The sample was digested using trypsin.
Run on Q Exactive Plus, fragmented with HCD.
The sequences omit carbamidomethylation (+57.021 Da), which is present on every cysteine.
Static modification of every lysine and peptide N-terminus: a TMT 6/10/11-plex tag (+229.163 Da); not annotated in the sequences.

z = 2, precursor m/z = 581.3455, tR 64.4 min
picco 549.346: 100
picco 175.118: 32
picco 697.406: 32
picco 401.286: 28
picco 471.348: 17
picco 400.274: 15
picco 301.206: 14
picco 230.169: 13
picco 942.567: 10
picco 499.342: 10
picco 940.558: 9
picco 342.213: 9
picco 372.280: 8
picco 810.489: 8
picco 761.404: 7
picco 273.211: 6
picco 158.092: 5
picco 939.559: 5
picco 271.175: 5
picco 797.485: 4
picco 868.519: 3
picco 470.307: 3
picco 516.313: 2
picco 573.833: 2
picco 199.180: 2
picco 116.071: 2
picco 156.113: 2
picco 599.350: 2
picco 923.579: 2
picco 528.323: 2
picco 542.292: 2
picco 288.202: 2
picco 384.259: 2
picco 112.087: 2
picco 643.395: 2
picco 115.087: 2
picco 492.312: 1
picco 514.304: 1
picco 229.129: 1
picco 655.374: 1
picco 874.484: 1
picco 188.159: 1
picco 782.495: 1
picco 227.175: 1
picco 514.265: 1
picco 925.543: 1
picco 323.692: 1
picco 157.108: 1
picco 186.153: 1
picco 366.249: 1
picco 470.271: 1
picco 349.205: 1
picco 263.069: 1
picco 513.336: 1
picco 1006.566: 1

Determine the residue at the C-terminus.
Arginine, i.e. R.

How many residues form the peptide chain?
8 amino acid residues.

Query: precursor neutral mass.
Subtract 1.00728 from the m/z and multiply the result by 2: 1160.676 Da.

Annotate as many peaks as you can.
112.09	imm R-NH3
157.11	y1-H2O
158.09	y1-NH3
175.12	y1
230.17	whole tag
271.18	y2-NH3
273.21	a1
288.20	y2
301.21	b1
372.28	a2
384.26	y3-NH3
400.27	b2
401.29	y3
471.35	a3
499.34	b3
516.31	y4
549.35	p-CH4SO++
599.35	y5-CH4SO
697.41	b5-CH4SO
761.40	b5
797.49	y7-CH4SO
810.49	b6-CH4SO
874.48	b6
923.58	b7-CH4SO

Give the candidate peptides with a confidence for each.
AVVM[+15.9949]DLLR
Conf.: confident, 99%